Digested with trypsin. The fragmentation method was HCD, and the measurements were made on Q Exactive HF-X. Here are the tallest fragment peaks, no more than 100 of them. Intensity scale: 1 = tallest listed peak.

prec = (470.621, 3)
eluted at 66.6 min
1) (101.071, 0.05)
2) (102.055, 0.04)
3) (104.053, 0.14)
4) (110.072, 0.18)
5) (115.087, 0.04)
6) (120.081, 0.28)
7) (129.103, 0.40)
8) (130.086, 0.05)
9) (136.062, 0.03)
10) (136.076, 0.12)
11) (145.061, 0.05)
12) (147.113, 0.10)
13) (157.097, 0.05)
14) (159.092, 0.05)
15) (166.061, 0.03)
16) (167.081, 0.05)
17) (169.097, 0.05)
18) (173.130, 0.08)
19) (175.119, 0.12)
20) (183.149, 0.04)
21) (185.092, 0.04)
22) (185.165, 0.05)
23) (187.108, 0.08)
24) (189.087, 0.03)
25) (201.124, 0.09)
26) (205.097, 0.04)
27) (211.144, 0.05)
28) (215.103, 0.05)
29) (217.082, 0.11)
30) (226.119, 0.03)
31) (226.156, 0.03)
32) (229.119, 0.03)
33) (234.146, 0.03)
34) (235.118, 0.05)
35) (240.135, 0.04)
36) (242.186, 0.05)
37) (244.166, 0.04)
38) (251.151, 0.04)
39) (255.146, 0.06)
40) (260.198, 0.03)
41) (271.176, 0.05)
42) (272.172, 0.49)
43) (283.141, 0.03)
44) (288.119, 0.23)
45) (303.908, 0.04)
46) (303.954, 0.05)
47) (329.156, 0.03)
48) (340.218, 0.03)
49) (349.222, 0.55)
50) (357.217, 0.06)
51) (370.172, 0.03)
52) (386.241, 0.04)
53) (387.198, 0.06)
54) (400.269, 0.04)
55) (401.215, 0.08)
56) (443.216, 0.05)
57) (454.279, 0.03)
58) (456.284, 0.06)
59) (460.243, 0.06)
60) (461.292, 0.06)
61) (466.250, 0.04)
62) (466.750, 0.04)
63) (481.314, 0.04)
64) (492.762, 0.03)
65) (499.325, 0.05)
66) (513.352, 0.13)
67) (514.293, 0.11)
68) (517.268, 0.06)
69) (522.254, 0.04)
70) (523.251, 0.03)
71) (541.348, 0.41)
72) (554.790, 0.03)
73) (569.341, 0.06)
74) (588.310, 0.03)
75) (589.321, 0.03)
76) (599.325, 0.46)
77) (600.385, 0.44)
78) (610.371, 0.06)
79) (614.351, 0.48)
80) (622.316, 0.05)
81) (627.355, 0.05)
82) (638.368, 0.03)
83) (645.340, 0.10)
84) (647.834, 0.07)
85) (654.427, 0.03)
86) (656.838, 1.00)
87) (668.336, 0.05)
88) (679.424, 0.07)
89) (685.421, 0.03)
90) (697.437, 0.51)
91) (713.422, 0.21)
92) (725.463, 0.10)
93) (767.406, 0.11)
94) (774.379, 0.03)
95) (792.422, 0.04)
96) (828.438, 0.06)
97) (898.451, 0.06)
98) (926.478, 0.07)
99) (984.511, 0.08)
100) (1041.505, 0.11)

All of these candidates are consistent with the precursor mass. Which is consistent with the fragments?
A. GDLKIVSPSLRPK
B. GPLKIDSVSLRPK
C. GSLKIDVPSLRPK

Best fit: C
b and y ions matched to peaks: 9 for A, 5 for B and 13 for C.

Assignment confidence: near certain, 99%
Interpreted peaks:
m/z 129.10: y(1)-H2O
m/z 130.09: y(1)-NH3
m/z 145.06: b(2)
m/z 147.11: y(1)
m/z 226.16: y(2)-H2O
m/z 240.14: b(3)-H2O
m/z 244.17: y(2)
m/z 340.22: y(6)-H2O++
m/z 349.22: y(6)++
m/z 357.22: b(7)++
m/z 386.24: b(4)
m/z 400.27: y(3)
m/z 454.28: internal-PSLR
m/z 456.28: internal-KIDV
m/z 481.31: b(5)-H2O
m/z 499.33: b(5)
m/z 513.35: y(4)
m/z 600.39: y(5)
m/z 614.35: b(6)
m/z 679.42: y(6)-H2O
m/z 697.44: y(6)
m/z 713.42: b(7)